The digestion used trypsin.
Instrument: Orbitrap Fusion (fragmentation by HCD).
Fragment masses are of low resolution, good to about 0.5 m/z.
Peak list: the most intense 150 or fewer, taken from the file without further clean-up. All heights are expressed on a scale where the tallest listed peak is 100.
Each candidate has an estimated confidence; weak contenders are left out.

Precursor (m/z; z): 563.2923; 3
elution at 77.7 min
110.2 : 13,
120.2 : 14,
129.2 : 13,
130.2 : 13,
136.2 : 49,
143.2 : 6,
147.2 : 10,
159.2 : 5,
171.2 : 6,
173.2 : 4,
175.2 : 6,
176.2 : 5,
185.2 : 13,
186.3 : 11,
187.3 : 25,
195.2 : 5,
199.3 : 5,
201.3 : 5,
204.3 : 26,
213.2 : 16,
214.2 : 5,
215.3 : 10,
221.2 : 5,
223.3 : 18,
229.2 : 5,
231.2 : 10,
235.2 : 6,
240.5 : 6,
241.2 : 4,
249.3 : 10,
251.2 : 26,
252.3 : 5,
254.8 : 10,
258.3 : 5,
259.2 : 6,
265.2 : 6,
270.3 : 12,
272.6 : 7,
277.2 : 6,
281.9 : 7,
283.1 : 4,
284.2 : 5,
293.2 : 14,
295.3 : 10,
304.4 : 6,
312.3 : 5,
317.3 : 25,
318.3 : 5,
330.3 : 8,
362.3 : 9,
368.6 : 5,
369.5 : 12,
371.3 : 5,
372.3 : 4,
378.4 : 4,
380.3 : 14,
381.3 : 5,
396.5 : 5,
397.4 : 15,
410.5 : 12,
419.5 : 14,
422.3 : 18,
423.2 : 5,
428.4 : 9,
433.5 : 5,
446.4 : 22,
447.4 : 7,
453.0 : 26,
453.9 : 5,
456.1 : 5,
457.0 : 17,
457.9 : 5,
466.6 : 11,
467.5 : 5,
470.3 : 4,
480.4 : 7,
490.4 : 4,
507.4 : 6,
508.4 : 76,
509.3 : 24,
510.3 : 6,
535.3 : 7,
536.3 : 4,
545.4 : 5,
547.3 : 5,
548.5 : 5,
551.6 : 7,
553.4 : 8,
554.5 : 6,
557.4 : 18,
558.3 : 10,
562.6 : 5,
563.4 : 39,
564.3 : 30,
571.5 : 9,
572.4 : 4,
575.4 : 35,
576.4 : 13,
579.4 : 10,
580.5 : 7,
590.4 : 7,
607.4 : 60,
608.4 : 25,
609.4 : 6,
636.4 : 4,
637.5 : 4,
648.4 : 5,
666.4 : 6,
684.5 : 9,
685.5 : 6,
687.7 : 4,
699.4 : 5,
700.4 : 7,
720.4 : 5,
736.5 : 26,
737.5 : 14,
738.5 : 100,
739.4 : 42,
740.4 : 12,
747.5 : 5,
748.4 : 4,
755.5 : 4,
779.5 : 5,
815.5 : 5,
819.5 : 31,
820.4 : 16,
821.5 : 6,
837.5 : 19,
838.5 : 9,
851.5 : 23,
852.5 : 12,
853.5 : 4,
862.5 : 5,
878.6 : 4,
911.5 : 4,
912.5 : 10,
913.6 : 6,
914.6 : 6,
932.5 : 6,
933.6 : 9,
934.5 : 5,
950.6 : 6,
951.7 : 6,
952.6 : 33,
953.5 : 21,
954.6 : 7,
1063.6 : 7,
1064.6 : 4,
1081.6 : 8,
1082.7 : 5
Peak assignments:
y(1): 147.2
y(2): 204.3
y(3): 317.3
y(4): 446.4
y(5): 575.4
y(6): 738.5
y(7): 851.5
y(8): 952.6
y(9): 1081.6
b(2): 251.2
b(3): 380.3
b(4): 508.4
b(4)(2+): 254.8
b(5): 607.4
b(6): 736.5
b(7): 837.5
b(7)(2+): 419.5
b(8): 950.6
y(1)-18: 129.2
y(1)-17: 130.2
y(6)-18: 720.4
b(3)-18: 362.3
b(7)-18: 819.5
b(7)-18(2+): 410.5
a(2): 223.3
a(5): 579.4
imm(H): 110.2
imm(Y): 136.2
b(3) iso1: 381.3
y(4) iso1: 447.4
b(4) iso1: 509.3
y(5) iso1: 576.4
b(5) iso1: 608.4
b(6) iso1: 737.5
y(6) iso1: 739.4
b(7)-18 iso1: 820.4
b(7) iso1: 838.5
y(7) iso1: 852.5
y(8) iso1: 953.5
y(9) iso1: 1082.7
Leading candidate: HIEQVETLYEELGK, very strong, 99%
PTMs: none | Precursor error: +5.1 ppm | Bonds covered: 12 of 13 | Measured neutral mass: 1686.855 Da | Specificity: one end was not made by the enzyme | Residues the ladder does not order: H1-I2